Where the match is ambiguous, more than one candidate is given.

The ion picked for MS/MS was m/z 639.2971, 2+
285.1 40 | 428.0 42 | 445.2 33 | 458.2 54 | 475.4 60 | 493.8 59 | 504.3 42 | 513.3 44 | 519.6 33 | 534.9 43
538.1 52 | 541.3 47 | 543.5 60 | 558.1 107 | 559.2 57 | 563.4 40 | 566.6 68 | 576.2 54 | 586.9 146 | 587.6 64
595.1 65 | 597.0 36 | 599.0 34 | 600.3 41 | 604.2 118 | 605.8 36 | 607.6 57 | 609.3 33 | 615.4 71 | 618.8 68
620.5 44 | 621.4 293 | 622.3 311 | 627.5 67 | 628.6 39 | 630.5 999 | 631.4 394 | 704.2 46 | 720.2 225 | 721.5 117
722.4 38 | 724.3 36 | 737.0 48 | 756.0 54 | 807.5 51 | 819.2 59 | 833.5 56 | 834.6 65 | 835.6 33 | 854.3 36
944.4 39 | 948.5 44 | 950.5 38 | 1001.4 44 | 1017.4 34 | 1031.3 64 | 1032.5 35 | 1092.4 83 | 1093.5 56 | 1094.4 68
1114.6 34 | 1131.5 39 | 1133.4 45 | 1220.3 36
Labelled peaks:
* 504.3 = y4
* 720.2 = y6
* 833.5 = y7
* 1092.4 = y10
* 604.2 = y11++
* 445.2 = b5
* 558.1 = b6
* 1131.5 = b11
* 1017.4 = y9-H2O
* 428.0 = b5-NH3
* 541.3 = b6-NH3
* 1001.4 = b10-NH3
* 630.5 = precursor-H2O++
* 1093.5 = y10 13C
Candidates, best first:
1) ANGSDISEDEIK [secure, 99%]
Elemental formula: C51H84N14O24; Monoisotopic mass: 1276.5783 Da; Precursor error: +1.1 ppm; Explained intensity: 36%; Backbone bonds with an ion: 6 of 11; Source protein: 4-coumarate--CoA ligase (KP509_15G048400, A0A8T2T7G8); Neutral mass: 1276.580 Da; Order not fixed by the main ion series: G3-D5, S7-E8, D9-I11

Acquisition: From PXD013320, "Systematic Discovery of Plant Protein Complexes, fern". The biological source of the sample is Ceratopteris richardii. Sample details: run type: fraction series; material: frond extract; extract: native extract, size exclusion chromatography. Digest: trypsin. Measured on Orbitrap Fusion. Expect fragment mass errors of up to 0.5 m/z.